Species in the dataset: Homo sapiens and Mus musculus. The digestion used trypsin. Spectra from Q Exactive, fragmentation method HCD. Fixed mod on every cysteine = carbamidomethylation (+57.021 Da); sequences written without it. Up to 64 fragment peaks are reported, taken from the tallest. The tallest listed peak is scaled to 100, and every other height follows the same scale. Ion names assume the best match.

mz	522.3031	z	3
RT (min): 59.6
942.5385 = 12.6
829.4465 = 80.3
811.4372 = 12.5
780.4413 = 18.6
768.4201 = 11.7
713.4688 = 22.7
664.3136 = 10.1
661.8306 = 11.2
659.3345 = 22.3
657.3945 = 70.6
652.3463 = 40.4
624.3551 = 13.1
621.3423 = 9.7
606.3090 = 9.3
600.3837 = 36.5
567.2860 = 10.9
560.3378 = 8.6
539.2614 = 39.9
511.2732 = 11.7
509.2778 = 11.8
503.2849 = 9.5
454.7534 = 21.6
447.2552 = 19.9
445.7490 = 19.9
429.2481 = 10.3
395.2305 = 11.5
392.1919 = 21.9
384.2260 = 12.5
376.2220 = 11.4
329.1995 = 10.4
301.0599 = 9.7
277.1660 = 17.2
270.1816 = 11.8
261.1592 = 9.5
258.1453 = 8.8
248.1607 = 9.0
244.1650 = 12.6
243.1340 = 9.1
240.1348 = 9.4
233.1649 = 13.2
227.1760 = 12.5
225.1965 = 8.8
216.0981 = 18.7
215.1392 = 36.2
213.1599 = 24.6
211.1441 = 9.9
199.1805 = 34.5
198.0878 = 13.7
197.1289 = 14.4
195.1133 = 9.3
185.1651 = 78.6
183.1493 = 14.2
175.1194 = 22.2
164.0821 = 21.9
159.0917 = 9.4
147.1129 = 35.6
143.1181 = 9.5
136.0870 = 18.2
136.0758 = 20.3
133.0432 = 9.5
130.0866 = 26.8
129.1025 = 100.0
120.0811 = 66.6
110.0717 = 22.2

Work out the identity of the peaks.
129.1025 (y1-H2O), 657.3945 (y6), 120.0811 (imm(F)), 652.3463 (b5), 539.2614 (b4), 147.1129 (y1), 130.0866 (y1-NH3), 110.0717 (imm(H)), 164.0821 (b1), 392.1919 (b3), 454.7534 (b7^2+), 447.2552 (y4), 445.7490 (b7-H2O^2+), 780.4413 (b6), 136.0870 (a1), 277.1660 (b2), 624.3551 (a5), 384.2260 (y7-H2O^2+), 768.4201 (y7-NH3), 376.2220 (y3), 329.1995 (y6^2+), 429.2481 (y4-H2O), 503.2849 (b8^2+), 258.1453 (y2-NH3), 560.3378 (y5)

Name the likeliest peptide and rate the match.
[Delta:H(2)C(2)]-HLDFLKQPLATQK (0.85)

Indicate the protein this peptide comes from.
Microtubule-associated protein 1B (MAP1B, P46821, Homo sapiens), residues 507 to 519 (not unique: other genes encoding it, 1).

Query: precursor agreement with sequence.
Calculated m/z: 522.2997; error: +6.5 ppm.

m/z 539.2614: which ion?
The peak at m/z 539.2614 is assigned to b4, which represents the first 4 residues (HLDF), charge 1+.